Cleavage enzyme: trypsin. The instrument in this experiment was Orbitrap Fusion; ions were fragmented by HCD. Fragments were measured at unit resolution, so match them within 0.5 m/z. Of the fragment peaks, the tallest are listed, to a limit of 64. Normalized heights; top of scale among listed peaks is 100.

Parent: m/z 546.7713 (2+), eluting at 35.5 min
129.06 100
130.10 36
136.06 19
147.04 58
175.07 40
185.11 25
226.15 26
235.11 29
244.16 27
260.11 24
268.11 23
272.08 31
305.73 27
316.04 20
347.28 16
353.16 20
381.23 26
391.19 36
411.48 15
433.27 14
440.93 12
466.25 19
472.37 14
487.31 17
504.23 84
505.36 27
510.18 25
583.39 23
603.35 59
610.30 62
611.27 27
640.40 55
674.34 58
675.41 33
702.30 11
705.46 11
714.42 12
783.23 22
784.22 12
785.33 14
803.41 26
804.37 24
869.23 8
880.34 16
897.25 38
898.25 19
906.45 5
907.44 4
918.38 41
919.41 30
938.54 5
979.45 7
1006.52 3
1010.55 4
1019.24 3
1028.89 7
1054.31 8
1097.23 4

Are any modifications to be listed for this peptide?
No modifications to list.

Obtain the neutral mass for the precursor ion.
1091.528 Da, from (m/z − 1.00728) × 2.

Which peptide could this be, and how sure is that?
1. SSDEAVILCR (prob. 0.99)

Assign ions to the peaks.
147.04 a2+, 175.07 y1+ or b2+, 260.11 y2-H2O+, 272.08 b3-H2O+, 391.19 y3+, 487.31 y4-NH3+, 504.23 y4+, 505.36 y4+ iso1, 603.35 y5+, 674.34 y6+, 675.41 y6+ iso1, 702.30 b7+, 803.41 y7+, 918.38 y8+ or b9+

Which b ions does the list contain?
b7.

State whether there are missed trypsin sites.
No site was missed.

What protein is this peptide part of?
26S proteasome non-ATPase regulatory subunit 13 (psmd13.S, Q66IX2), residues 108 to 117; number of other genes with the same peptide: 1.

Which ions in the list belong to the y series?
y3, y4, y5, y6 and y7.